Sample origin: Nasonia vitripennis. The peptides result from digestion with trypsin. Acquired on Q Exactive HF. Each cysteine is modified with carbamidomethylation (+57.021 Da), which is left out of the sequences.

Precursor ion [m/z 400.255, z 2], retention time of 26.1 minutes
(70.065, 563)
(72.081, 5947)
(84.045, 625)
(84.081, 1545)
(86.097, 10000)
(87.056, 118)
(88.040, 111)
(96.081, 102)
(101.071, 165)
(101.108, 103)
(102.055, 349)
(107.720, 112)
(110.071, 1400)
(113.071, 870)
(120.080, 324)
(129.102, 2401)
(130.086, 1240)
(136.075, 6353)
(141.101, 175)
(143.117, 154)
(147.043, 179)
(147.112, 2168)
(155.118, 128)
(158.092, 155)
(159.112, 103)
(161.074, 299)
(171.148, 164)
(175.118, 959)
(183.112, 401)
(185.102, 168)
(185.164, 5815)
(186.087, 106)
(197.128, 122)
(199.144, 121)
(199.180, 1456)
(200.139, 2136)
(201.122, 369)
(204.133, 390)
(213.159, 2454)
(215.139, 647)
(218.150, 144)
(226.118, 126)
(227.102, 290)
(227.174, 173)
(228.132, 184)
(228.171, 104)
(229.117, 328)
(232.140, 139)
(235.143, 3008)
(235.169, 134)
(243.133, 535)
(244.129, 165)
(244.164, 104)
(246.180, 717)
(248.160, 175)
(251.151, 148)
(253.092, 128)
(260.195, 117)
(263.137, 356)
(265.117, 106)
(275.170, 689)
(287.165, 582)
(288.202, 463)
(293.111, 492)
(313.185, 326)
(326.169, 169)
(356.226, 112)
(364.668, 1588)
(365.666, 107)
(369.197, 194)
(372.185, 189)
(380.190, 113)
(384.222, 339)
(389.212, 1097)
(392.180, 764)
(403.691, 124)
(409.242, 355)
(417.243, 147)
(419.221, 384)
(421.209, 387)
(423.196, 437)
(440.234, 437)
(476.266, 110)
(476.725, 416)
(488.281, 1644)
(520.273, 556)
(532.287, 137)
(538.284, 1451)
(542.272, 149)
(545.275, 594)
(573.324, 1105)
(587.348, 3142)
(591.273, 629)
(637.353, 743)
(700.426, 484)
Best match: VLVVNAGK
Match confidence: high
Formula: C36H66N10O10
Theoretical neutral mass: 798.4963 Da
Bond coverage: 7 of 7
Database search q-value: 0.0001
Measured neutral mass: 798.495 Da
Order taken from the database: none
What each peak is: y1 = 147.112, y2 = 204.133, y3 = 275.170, y4 = 389.212, y5 = 488.281, y6 = 587.348, y7 = 700.426, b2 = 213.159, y1-H2O = 129.102, y1-NH3 = 130.086, y4-NH3 = 372.185, a2 = 185.164, internal-NA-CO = 158.092, internal-VV-CO = 171.148, internal-NA = 186.087, internal-VV = 199.144, internal-VVN = 313.185, internal-VVNA = 384.222, imm(V) = 72.081, imm(K-NH3) = 84.081, imm(L/I) = 86.097, imm(N) = 87.056, imm(K) = 101.108